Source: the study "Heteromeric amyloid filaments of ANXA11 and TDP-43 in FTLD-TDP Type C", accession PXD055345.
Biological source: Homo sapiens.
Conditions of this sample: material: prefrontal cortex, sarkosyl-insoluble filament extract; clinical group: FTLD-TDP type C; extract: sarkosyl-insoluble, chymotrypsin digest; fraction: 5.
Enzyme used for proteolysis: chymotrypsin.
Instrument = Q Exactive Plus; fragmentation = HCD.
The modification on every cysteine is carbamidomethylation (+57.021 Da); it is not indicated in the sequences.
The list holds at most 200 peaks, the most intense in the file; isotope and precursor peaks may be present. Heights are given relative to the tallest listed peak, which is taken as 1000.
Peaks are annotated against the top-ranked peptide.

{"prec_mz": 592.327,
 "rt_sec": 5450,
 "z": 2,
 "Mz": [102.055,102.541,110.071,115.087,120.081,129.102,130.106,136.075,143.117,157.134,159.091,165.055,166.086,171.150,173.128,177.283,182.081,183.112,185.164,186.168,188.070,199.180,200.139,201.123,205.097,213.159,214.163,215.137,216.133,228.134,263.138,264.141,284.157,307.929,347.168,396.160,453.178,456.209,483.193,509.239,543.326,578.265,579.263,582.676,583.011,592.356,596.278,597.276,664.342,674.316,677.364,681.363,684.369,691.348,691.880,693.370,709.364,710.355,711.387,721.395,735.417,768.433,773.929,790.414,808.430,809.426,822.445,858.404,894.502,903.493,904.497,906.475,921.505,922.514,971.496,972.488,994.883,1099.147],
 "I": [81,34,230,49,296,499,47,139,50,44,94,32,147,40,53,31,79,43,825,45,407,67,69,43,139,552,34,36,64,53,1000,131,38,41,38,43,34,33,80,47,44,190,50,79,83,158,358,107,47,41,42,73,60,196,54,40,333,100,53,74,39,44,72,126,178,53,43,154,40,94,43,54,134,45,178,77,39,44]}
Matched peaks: 166.086 is y1 +F, 263.138 is y2 +P, 858.404 is y8, 971.496 is y9 +I, 213.159 is b2 +VL, 721.395 is b7, 808.430 is b8 +S, 921.505 is b9 +L, 790.414 is b8-H2O, 903.493 is b9-H2O, 185.164 is a2, 173.128 is internal SL-CO, 183.112 is internal SL-H2O, 201.123 is internal SL, 396.160 is internal GSNH, 110.071 is imm H, 120.081 is imm F, 186.168 is a2 isotope, 214.163 is b2 isotope, 264.141 is y2 isotope, 809.426 is b8 isotope, 904.497 is b9-H2O isotope, 922.514 is b9 isotope
Sequence: VLIGSNHSLPF
Confidence: confident, 99%
Runners-up: none found
Formula: C55H86N14O15; Calculated monoisotopic mass: 1182.6397 Da; Explained intensity: 48%; Bond coverage: 6 of 10; Protein's organism: Homo sapiens; Measured neutral mass: 1182.639 Da; Order not fixed by the main ion series: V1-L2, G4-H7